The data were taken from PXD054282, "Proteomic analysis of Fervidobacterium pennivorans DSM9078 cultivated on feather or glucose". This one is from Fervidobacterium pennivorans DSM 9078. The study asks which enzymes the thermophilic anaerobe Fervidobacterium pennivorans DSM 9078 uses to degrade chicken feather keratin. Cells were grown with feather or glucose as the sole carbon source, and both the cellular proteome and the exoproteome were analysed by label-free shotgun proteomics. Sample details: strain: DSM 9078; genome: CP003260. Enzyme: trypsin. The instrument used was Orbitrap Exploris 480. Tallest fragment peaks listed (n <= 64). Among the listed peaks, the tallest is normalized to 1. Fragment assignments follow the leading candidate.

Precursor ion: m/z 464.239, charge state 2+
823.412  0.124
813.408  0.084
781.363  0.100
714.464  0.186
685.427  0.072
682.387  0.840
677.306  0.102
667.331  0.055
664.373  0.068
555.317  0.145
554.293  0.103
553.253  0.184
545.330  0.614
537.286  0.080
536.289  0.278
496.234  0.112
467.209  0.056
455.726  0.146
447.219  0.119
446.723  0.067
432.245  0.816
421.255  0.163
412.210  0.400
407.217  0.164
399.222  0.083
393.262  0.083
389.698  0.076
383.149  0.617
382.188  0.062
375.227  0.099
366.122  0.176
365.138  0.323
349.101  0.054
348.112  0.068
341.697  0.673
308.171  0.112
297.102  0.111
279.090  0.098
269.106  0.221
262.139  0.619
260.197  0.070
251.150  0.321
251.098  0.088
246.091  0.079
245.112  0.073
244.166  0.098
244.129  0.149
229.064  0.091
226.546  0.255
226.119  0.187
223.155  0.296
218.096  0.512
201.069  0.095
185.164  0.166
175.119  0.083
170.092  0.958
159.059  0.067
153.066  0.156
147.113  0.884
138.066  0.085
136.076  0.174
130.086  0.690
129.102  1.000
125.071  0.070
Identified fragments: y(1)-H2O 129.102 | y(1)-NH3 130.086 | y(1) 147.113 | a(2) 218.096 | internal-HI-CO 223.155 | b(2)-NH3 229.064 | y(2)-H2O 244.129 | y(2)-NH3 245.112 | b(2) 246.091 | internal-HI 251.150 | y(2) 262.139 | internal-MH 269.106 | internal-HIG 308.171 | y(6)(2+) 341.697 | b(3)-H2O 365.138 | b(3)-NH3 366.122 | y(3) 375.227 | internal-MHI 382.188 | b(3) 383.149 | internal-IGID 399.222 | y(7)(2+) 407.217 | internal-HIGI 421.255 | y(4) 432.245 | parent-NH3(2+) 455.726 | b(4) 496.234 | y(5) 545.330 | b(5) 553.253 | y(6)-H2O 664.373 | y(6) 682.387 | b(7) 781.363
Sequences that fit:
1) NMHIGIDK (prob. 99%)
Modified residues: none
Monoisotopic mass: 926.4644 Da
Intensity explained: 68%
Bond coverage: 7 of 7
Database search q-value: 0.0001
From protein: 3-oxoacyl-[acyl-carrier-protein] synthase 2 (Ferpe_0891, H9UBW0)
Location: 29-36
Organism: Fervidobacterium pennivorans
Order not shown by the fragments: none